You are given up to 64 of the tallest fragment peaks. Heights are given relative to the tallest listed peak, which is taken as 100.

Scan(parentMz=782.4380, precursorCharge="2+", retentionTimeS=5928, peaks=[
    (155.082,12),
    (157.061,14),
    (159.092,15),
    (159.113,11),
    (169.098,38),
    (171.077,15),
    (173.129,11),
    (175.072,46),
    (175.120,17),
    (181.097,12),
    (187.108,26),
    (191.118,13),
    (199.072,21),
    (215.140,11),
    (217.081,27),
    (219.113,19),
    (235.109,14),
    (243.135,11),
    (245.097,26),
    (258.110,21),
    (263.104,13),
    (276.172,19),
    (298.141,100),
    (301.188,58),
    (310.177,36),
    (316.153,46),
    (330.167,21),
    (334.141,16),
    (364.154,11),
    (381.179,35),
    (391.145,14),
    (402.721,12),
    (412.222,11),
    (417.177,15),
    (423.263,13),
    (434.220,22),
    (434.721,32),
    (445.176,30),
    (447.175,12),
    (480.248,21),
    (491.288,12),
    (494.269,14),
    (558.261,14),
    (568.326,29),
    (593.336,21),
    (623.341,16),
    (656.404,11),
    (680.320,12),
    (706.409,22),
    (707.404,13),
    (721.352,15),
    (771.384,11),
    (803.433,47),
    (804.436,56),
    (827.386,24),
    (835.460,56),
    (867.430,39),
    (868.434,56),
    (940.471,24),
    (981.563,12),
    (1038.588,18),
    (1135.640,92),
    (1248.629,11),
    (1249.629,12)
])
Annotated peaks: 159.113 = a2 | 169.098 = b2-H2O | 187.108 = b2 | 298.141 = b3-H2O | 301.188 = y3 | 316.153 = b3 | 330.167 = internal-SEL | 381.179 = internal-PGPE | 412.222 = y4-H2O | 480.248 = internal-PGPEV | 491.288 = y9++ | 568.326 = y11++ | 593.336 = internal-PGPEVL | 656.404 = y6 | 981.563 = y9 | 1038.588 = y10 | 1135.640 = y11
Best match: VSELPGPEVLLEPGK
Reliability: near certain
Close rivals: none in contention
PTMs: none | Molecular formula: C71H118N16O23 | Calculated mass: 1562.8556 Da | Mass error: +3.8 ppm | Bond coverage: 7 of 14 | Protein match: Phospholipase A-2-activating protein (A0A8R1WKP8) | Protein's organism: Bombyx mori | Precursor neutral mass: 1562.861 Da | Stretches of unproven order: V1-S2, P7-V9, L10-E12, P13-K15
Further peaks fit a co-eluting peptide: SSTDFAFFKEDSLPM[+15.9949]AEIYK/3 at m/z 781.37, with 175.072 = b2 | 310.177 = y2 | 391.145 = b4 | 423.263 = y3 | 623.341 = y5 | 867.430 = y7

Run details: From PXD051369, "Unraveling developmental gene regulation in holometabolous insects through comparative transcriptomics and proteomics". Material from Bombyx mori was analysed. Sample conditions: material: whole animal; time: pupa, day 3 post-pupation; stage: pupa. Protease: trypsin. Peptides were fragmented with HCD and the spectra were recorded on Orbitrap Exploris 480.